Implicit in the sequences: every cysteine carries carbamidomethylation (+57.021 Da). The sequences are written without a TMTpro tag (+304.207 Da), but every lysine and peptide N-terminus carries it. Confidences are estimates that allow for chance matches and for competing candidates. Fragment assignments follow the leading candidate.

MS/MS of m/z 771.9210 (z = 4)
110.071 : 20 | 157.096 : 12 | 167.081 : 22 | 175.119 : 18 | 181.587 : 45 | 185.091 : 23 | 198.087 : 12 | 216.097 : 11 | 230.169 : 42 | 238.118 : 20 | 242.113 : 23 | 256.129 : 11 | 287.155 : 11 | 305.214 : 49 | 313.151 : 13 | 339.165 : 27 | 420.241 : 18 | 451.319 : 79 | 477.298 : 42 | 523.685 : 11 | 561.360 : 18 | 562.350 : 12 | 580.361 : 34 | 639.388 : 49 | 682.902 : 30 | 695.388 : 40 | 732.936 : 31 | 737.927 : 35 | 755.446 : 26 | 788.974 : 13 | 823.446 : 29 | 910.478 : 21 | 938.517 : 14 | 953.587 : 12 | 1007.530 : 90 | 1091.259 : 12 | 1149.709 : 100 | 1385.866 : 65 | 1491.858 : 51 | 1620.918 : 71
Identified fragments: 157.096 int(PS-28), 167.081 int(PS-18), 185.091 int(PS), 198.087 int(QS-18), 216.097 int(QS), 238.118 int(PSA-18), 242.113 int(PSG), 256.129 int(PSA), 305.214 whole tag, 313.151 int(QPS), 420.241 b1, 451.319 y1, 477.298 b3^2+, 562.350 y2-18, 580.361 y2, 639.388 b6^2+, 682.902 b7^2+, 695.388 y3, 737.927 b8-18^2+, 823.446 y5, 910.478 y6, 938.517 b12^2+, 953.587 b3, 1007.530 y7, 1149.709 b5, 1620.918 b9
Possible sequences:
1. DKTPVQSQQPSATTPSGADEK: 99%
PTMs: only the fixed ones; Chemical formula: C113[13C]21H221N29[15N]6O46; Calculated monoisotopic mass: 3083.6557 Da; Cleavages seen: 13 of 20; Source protein: 26S proteasome non-ATPase regulatory subunit 2 (Psmd2, Q8VDM4); Position in protein: 7-27; Neutral mass: 3083.655 Da

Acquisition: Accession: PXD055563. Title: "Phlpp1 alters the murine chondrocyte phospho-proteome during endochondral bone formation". Origin (species): Mus musculus. Proteins were cut into peptides with trypsin. Mass spectrometer: Orbitrap Fusion Lumos.